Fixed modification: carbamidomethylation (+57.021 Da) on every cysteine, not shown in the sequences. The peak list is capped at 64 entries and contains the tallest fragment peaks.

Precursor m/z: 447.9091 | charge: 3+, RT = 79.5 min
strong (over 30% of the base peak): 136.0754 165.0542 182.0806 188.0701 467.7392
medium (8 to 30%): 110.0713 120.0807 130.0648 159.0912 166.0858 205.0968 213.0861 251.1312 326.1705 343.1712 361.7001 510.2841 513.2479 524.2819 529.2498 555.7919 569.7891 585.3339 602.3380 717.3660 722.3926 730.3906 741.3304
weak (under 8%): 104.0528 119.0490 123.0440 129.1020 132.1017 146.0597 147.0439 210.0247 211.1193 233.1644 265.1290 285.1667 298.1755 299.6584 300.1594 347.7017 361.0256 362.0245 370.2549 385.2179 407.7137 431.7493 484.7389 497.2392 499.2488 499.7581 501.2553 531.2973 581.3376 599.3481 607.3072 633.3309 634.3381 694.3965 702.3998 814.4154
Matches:
1. RLDSLHPDLIY [99%]
Modified residues: none
Chemical formula: C61H96N16O18
Monoisotopic mass: 1340.7089 Da
Explained intensity: 37%
Backbone bonds with an ion: 6 of 10
From protein: Coronin-1B (CORO1B, Q9BR76)
Neutral mass: 1340.705 Da
What each peak is:
Imm-H 110.0713
Imm-Y 136.0754
y(1) 182.0806
internal PDL 326.1705
b(6)^2+ 361.7001
b(3) 385.2179
b(8)^2+ 467.7392
b(9)^2+ 524.2819
b(5) 585.3339
a(6) 694.3965
b(6) 722.3926

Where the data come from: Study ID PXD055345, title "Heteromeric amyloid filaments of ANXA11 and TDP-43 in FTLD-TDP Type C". Sample from Homo sapiens. Sarkosyl-insoluble filaments, HFIP disassembly, urea, reduction/alkylation, chymotrypsin digestion, STAGE-tip fractionation (5-60% MeCN), nanoLC C18, Q Exactive Plus, DDA top15. Conditions of this sample: material: prefrontal cortex, sarkosyl-insoluble filament extract; clinical group: FTLD-TDP type C; extract: sarkosyl-insoluble, chymotrypsin digest; fraction: 4. The peptides result from digestion with chymotrypsin. Acquired on Q Exactive Plus with HCD.